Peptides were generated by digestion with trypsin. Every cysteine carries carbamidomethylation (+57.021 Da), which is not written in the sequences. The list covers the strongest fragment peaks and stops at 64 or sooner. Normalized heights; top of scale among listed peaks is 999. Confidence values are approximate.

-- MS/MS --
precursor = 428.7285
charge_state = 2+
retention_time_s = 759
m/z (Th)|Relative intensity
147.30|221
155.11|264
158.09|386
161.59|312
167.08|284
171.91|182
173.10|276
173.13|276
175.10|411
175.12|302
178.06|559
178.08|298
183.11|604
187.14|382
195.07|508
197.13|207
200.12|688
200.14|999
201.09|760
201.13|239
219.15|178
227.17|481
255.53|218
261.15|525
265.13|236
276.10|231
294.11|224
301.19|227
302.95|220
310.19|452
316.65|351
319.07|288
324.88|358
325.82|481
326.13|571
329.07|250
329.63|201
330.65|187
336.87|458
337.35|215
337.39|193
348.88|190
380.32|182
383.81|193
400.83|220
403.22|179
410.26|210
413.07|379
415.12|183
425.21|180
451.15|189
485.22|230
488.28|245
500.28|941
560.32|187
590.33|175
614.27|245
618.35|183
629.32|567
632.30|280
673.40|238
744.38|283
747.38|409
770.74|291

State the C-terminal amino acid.
Arginine, R.

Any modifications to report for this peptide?
No, none.

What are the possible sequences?
1. NLEPLDR	95%

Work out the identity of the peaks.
{"a2": 200.14, "y4": 500.28, "y5": 629.32, "y1-17": 158.09, "y1": 175.12, "y3": 403.22}